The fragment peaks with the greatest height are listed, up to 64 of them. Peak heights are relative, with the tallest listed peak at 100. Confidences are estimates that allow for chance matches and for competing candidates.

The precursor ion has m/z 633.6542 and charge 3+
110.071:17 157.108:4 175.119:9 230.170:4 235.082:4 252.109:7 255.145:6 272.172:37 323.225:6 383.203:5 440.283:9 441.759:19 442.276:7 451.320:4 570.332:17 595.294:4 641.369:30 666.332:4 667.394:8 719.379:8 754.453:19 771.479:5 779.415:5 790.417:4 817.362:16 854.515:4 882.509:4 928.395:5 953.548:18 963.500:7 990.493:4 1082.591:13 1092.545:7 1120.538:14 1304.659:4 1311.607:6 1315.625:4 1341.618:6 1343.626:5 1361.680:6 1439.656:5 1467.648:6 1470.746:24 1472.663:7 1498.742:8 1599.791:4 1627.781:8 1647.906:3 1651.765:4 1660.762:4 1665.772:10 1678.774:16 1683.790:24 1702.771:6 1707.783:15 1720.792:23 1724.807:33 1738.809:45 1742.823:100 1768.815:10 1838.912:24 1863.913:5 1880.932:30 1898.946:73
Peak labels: y1 +R = 175.12, y2 +P = 272.17, y5 +GHE = 595.29, y6 +A = 666.33, y7 +I = 779.42, b1 +[+304.2071]-H = 442.28, b2 +Q = 570.33, b3 +A = 641.37, b4 +L = 754.45, b5 +Q = 882.51, b5++ = 441.76, b6 +A = 953.55, b7 +E[+37.9469] = 1120.54, b9 +IA = 1304.66, b10 +G = 1361.68, b11 +H = 1498.74, b12 +E = 1627.78, y1-H2O = 157.11, y2-NH3 = 255.15, y3-H2O = 383.20, y8-H2O = 928.40, y12-H2O = 1311.61, a5 = 854.52, a7 = 1092.55, a11 = 1470.75, a12 = 1599.79, precursor = 1898.95, Imm-H = 110.07
Interpretation: [+304.2071]-HQALQAEIAGHEPR + a calcium ion in place of two protons (+37.947 Da) (site open)
Match probability: 90%

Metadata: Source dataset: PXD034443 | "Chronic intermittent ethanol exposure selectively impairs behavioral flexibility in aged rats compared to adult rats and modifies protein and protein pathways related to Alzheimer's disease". Biological source: Rattus norvegicus. Experimental condition: material: hippocampus; time: young adult (8 weeks old at start); tmt mix: ethanol gavage and water gavage rats; fraction: 17. Protease: trypsin. Recorded on Q Exactive HF.